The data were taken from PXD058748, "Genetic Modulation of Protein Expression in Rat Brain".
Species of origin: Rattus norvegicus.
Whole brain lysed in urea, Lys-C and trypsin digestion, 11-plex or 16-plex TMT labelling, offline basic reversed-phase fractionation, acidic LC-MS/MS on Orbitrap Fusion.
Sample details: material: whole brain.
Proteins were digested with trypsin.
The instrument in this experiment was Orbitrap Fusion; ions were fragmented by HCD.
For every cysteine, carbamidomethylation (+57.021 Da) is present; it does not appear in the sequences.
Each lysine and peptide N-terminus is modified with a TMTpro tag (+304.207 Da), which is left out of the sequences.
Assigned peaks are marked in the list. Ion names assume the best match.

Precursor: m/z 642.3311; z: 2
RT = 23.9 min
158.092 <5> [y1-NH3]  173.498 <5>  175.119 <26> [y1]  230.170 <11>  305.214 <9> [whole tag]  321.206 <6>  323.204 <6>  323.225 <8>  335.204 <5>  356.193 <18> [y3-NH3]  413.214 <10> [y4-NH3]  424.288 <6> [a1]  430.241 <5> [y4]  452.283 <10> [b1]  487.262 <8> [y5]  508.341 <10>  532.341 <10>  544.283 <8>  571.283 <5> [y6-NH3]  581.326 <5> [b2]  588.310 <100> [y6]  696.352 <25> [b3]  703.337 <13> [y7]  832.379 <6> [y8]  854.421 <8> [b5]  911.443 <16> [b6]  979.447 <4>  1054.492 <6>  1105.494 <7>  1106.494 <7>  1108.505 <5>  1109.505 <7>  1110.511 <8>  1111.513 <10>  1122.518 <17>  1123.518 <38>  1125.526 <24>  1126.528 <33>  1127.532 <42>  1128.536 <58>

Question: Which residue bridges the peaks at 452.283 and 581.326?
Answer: Measured gap 129.043 versus residue mass 129.043: a match to glutamate (E).

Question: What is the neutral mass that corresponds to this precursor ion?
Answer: 1282.648 Da, i.e. (m/z − 1.00728) × 2.

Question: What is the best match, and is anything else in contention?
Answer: FEDTGGPTR - 99%

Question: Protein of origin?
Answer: PiggyBac transposable element derived 5 (Pgbd5, D3ZSZ4), residues 105 to 113.